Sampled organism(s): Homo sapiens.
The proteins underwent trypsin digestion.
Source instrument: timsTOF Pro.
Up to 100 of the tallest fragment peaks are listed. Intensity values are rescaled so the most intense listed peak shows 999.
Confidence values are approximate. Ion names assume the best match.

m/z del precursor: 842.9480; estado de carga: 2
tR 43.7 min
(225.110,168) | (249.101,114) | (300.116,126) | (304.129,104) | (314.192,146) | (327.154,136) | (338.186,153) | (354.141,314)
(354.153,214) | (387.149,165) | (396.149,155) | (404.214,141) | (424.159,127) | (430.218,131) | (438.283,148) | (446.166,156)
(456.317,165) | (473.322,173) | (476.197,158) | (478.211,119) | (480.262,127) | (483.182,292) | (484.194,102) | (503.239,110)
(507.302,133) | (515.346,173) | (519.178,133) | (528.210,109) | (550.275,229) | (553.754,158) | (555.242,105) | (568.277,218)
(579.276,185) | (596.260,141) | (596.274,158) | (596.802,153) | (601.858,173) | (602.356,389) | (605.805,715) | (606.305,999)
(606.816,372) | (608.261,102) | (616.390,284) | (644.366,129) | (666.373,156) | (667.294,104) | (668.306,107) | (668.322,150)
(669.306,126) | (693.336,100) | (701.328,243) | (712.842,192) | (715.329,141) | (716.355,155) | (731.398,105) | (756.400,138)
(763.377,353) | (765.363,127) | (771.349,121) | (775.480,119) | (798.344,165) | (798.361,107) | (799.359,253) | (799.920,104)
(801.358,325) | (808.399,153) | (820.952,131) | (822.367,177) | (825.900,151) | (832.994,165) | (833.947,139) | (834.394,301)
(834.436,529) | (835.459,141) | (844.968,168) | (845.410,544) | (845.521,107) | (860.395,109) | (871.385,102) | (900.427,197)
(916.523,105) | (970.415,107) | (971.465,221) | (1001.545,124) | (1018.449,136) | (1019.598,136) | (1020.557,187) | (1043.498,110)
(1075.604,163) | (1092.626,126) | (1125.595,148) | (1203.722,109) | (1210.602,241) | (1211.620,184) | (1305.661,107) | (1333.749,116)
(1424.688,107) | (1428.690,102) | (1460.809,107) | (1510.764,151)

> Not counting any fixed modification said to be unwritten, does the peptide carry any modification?
No, there is none to report.

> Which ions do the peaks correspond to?
y4 = 515.35, y5 = 616.39, y11(2+) = 601.86, y12(2+) = 666.37, y13 = 1460.81, b3 = 354.14, b4 = 483.18, b5 = 596.27, b6 = 667.29, b7 = 798.34, b9 = 970.42, b14 = 1510.76, y2-17 = 314.19, y9-17 = 1001.55, prec-18(2+) = 833.95, prec-17(2+) = 834.44

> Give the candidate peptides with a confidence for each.
SHEEIAMATVTALRR
Estimated probability: 0.99
Other contenders: none